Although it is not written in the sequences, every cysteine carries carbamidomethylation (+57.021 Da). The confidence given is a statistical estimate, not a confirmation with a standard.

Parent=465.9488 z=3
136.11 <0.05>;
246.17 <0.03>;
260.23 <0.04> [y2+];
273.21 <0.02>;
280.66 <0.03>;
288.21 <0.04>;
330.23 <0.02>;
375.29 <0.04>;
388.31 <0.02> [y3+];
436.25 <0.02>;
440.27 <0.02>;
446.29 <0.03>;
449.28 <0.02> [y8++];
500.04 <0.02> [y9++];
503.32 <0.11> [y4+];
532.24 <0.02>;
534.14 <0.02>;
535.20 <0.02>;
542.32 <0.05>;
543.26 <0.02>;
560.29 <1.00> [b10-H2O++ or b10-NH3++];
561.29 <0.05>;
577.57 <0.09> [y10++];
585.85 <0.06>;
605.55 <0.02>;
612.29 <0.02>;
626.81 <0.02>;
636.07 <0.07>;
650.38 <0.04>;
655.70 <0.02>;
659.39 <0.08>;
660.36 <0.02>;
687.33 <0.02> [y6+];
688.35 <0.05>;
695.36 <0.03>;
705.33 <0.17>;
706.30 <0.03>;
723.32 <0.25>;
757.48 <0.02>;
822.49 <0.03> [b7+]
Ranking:
1) QLRTLPLADQIK | 0.99
Mods: none
Molecular formula: C62H110N18O18
Calculated monoisotopic mass: 1394.8245 Da
Mass error: +0.0 ppm
Explained intensity: 50%
Backbone bonds with an ion: 8 of 11
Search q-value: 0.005
Source protein: DNA-directed RNA polymerase III subunit RPC5 (POLR3E, Q9NVU0)
Location: 272-283
Precursor neutral mass: 1394.825 Da
Specificity: one end was not made by the enzyme

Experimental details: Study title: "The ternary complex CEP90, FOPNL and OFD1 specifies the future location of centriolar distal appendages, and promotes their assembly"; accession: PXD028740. The sample material stems from Homo sapiens. The sample: strain: HEK293 Flp-In T-REx; material: centrosome-nucleus complexes; extract: streptavidin pull-down (BioID). Enzyme used for proteolysis: trypsin. MS instrument: Orbitrap Fusion | fragmentation: CID. Fragment m/z values are accurate only to about 0.5.